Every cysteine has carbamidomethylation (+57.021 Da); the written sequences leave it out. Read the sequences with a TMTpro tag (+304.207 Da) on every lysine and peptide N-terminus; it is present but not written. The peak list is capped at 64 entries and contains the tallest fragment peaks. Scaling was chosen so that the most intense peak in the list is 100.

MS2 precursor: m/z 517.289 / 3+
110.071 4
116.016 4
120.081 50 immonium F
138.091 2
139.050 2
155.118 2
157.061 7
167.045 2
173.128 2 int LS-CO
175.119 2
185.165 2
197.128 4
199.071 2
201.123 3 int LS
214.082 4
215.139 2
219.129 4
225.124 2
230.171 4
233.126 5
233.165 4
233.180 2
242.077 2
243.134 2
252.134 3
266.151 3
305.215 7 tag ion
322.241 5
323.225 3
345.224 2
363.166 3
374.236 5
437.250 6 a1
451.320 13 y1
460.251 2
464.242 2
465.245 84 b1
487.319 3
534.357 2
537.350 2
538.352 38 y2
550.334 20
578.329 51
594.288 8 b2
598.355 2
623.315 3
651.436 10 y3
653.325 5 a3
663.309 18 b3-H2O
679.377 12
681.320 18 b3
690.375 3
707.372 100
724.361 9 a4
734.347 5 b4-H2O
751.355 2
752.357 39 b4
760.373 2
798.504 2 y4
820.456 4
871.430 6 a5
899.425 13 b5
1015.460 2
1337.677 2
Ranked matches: {"CESAFLSK": 0.99}
Elemental formula: C56[13C]14H114N12[15N]4O20S
Calculated monoisotopic mass: 1548.8467 Da
Explained intensity: 53%
Bonds covered: 7 of 7
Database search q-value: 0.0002
Residues the ladder does not order: none

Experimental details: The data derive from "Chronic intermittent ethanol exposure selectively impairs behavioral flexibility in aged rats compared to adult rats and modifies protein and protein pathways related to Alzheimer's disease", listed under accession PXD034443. The sample originates from Rattus norvegicus. Sample conditions: material: hippocampus; time: young adult (8 weeks old at start); tmt mix: ethanol gavage and water gavage rats; fraction: 6. Protease: trypsin. Mass spectrometer used: Q Exactive HF.